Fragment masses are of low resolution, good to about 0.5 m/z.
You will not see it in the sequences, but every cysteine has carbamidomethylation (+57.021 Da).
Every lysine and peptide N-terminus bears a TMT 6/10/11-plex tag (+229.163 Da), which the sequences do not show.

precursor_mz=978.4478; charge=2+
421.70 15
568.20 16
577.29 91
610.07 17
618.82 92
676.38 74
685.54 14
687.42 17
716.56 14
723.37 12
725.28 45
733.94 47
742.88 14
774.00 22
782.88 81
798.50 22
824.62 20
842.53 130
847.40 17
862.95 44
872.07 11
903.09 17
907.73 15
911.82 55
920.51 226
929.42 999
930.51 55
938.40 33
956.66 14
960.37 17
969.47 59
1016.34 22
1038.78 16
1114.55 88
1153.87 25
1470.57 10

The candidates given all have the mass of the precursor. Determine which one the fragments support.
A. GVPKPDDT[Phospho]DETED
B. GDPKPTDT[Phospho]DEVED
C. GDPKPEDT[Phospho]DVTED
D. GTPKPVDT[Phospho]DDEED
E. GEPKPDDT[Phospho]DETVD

It is D, GTPKPVDT[Phospho]DDEED.

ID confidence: almost certain, 99%
Fragment matches: 1114.55 (y9) | 842.53 (b4) | 1038.78 (b6) | 1153.87 (b7) | 577.29 (b7 2+) | 782.88 (b10 2+) | 1016.34 (y9-H3PO4) | 618.82 (b8-H3PO4 2+) | 676.38 (b9-H3PO4 2+) | 733.94 (b10-H3PO4 2+) | 798.50 (b11-H3PO4 2+) | 862.95 (b12-H3PO4 2+) | 911.82 (a5) | 929.42 (p-H3PO4 2+) | 969.47 (p-H2O 2+)